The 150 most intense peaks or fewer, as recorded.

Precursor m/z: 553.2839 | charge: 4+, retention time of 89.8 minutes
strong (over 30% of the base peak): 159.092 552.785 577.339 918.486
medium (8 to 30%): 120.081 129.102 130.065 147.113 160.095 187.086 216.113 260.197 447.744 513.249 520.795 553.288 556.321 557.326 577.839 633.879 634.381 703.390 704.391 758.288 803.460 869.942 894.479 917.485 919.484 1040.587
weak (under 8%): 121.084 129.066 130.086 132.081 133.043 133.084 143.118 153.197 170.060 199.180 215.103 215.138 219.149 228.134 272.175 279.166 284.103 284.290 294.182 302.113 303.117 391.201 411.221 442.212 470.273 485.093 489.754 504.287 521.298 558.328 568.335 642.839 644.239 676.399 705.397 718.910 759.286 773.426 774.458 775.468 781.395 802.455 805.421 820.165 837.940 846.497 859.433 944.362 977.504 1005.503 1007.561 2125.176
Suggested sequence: WND(cam)NGNWLITASRDHLLK, 0.35
Precursor neutral mass: 2209.106 Da
Ions assigned:
y1	147.11
y2	260.20
y8++	470.27
y9	1040.59
y9++	520.80
y10++	577.34
y11++	633.88
b5	644.24
b6	758.29
b7	944.36
y1-H2O	129.10
y1-NH3	130.09
y10-H2O++	568.34
b2-NH3	284.10
W immonium	159.09
W immonium M+1	160.10
y9++ M+1	521.30
y10++ M+1	577.84
y11++ M+1	634.38
b6 M+1	759.29

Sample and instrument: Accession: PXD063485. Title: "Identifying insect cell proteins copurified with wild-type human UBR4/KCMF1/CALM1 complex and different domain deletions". Sample from Trichoplusia ni. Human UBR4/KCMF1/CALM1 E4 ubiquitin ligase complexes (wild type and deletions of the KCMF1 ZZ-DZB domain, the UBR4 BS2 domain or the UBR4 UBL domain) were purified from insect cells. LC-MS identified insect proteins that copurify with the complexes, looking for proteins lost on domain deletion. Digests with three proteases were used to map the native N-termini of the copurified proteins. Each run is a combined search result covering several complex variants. Sample conditions: strain: High Five cells; material: purified recombinant human UBR4/KCMF1/CALM1 complex with copurified insect proteins; extract: HisTrap affinity and size-exclusion purification. Protease: trypsin. Fragmentation: HCD; instrument: Orbitrap Exploris 480.